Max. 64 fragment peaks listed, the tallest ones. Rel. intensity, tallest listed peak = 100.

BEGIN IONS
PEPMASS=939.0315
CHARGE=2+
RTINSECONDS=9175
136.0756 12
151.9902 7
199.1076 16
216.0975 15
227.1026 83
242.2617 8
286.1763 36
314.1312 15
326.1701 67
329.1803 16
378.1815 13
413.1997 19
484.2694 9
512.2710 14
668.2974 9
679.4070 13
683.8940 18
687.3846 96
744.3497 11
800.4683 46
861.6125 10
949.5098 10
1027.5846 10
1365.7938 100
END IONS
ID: VSPEVPLQNILPVIC(+57.02)AK
Confidence: 90%
Error: -0.4 ppm | Bond coverage: 6 of 16 | From protein: Protein cordon-bleu (Cobl, Q5NBX1)
Interpreted peaks: 378.1815 y3 +C(+57.02)AK | 687.3846 y6 +PVI | 800.4683 y7 +L | 1027.5846 y9 +NI | 1365.7938 y12 +PLQ | 413.1997 b4 | 512.2710 b5 +V | 199.1076 int. PE-CO | 227.1026 int. PE | 326.1701 int. PEV

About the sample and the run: The sample material stems from Mus musculus. Recorded for this sample: strain: Pkd1 flox/flox; Pax8rtTA; TetOCre; material: primary kidney cell culture; extract: anti-Anks3 immunoprecipitate, 75 kDa gel band. Protein digestion was performed with trypsin. The data come from Q Exactive Plus.